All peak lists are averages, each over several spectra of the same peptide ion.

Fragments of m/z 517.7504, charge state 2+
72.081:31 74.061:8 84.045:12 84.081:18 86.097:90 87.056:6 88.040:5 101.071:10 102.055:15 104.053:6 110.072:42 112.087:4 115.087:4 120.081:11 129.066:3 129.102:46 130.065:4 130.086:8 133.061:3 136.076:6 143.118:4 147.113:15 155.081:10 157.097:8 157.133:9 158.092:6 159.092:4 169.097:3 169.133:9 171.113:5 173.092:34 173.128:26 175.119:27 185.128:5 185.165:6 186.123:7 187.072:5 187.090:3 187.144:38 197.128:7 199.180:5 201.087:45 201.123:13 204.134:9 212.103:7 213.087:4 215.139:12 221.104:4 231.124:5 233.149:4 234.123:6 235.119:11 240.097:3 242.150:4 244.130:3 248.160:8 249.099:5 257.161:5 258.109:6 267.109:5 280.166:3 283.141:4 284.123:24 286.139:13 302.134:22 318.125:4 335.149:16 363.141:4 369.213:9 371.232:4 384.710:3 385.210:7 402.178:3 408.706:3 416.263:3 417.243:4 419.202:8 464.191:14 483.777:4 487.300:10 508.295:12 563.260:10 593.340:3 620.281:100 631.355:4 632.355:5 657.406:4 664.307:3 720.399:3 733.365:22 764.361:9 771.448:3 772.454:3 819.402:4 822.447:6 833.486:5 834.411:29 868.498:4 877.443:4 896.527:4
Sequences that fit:
#1 AETIGVEC(+57.02)R - 99%
Mods: carbamidomethylation on C8 | Calculated mass: 1033.4862 Da | Share of listed intensity explained: 58% | Bonds covered: 7 of 8 | From protein: Histidinol-phosphate aminotransferase (hisC, P06986) | Protein positions: 117-125 | Residues whose order the peaks leave open: A1-E2
Fragment annotation: 620.281 = y5, 86.097 = imm. L/I, 129.102 = int. GV-CO, 201.087 = b2, 187.144 = int. TI-CO, 173.092 = a2, 72.081 = imm. V, 834.411 = y7, 175.119 = y1, 284.123 = b3-H2O, 733.365 = y6, 302.134 = b3, 335.149 = y2, 102.055 = imm. E, 464.191 = y3, 286.139 = int. GVE, 215.139 = int. TI, 84.045 = imm. E-H2O, 563.260 = y4, 74.061 = imm. T, 157.097 = int. GV, 197.128 = int. TI-H2O, 158.092 = y1-NH3, 171.113 = int. IG, 112.087 = imm. R-NH3, 143.118 = int. IG-CO, 318.125 = y2-NH3, 371.232 = int. TIGV, 408.706 = y7-H2O²⁺

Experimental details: The origin of the sample is Escherichia coli. The technique used to fragment the peptides was HCD.